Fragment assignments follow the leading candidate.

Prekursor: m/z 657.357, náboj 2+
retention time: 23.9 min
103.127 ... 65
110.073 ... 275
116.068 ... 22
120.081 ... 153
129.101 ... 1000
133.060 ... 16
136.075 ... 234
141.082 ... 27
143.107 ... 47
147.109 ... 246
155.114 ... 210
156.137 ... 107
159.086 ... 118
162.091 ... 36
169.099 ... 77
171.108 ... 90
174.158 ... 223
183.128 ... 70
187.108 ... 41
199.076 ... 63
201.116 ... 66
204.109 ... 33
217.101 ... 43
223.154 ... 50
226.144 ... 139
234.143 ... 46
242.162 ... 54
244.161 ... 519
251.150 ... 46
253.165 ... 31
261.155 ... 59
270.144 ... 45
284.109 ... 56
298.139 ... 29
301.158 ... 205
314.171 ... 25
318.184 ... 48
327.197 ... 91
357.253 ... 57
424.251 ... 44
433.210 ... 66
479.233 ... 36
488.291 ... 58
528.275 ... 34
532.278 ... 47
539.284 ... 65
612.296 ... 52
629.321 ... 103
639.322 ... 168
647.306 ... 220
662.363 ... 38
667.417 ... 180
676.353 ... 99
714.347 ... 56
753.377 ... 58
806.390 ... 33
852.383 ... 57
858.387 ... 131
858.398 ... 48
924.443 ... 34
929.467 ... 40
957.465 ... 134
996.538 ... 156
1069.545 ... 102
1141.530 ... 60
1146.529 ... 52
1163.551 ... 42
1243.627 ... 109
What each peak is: 129.101 is y1-H2O+ | 136.075 is Y immonium | 162.091 is a1+ | 244.161 is y2+ | 301.158 is b2-NH3+ | 318.184 is b2+ | 357.253 is y3+ | 433.210 is b3+ | 479.233 is b8++ | 532.278 is b4+ | 647.306 is b5+ | 667.417 is y6+ | 858.398 is b7+ | 957.465 is b8+ | 996.538 is y9+
Interpretation: (+26)-YKDVDPNVLPK (strong)
Calculated mass: 1312.7027 Da
Bond coverage: 7 of 10
Neutral mass: 1312.699 Da

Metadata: The peptides come from proteins digested with trypsin.